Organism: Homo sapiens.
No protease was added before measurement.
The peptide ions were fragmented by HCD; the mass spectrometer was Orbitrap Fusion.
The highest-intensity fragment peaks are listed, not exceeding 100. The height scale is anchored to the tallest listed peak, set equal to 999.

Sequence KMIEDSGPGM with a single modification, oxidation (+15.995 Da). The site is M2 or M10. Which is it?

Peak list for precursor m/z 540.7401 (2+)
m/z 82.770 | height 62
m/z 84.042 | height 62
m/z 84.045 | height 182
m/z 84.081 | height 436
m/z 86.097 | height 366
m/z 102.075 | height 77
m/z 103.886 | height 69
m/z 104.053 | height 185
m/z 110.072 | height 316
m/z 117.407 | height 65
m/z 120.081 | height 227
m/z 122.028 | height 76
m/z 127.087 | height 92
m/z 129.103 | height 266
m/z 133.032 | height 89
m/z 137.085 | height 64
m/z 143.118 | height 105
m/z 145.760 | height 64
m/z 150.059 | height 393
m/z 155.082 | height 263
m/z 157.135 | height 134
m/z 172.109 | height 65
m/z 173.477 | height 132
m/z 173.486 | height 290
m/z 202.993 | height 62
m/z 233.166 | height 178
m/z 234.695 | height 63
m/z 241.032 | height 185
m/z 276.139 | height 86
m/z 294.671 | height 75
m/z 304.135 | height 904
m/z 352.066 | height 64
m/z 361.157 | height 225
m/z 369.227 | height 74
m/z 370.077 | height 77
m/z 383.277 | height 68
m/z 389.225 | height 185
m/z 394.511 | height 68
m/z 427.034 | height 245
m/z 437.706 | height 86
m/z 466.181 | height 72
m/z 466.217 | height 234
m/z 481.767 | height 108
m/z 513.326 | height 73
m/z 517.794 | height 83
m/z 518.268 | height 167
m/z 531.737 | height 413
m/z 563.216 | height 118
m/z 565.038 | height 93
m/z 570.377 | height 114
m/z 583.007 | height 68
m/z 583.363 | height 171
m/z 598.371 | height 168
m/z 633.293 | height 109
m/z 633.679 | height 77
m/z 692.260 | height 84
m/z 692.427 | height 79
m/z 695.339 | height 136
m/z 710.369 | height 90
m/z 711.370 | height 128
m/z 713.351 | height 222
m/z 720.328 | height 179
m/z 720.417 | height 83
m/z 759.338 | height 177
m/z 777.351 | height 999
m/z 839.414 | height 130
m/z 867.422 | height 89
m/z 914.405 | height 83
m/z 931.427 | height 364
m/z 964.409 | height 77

It is on M2, making the peptide KM(ox)IEDSGPGM. The assignment to M2 agrees with y1 at 150.059, y3 at 304.135 and b7 at 777.351, while the assignment to M10 does not.

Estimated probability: 99%
Marked peaks: y1 = 150.059; y3 = 304.135; y4 = 361.157; y6 = 563.216; y7 = 692.260; b2 = 276.139; b3 = 389.225; b4 = 518.268; b5 = 633.293; b6 = 720.328; b7 = 777.351; b8²⁺ = 437.706; b9 = 931.427; b9²⁺ = 466.217; b7-CH4SO = 713.351; b7-H2O = 759.338; b9-CH4SO = 867.422; b9-NH3 = 914.405; precursor-H2O²⁺ = 531.737; int(GP-CO) = 127.087; int(GP) = 155.082; imm. E-H2O = 84.045; imm. K-NH3 = 84.081; imm. L/I = 86.097; imm. M = 104.053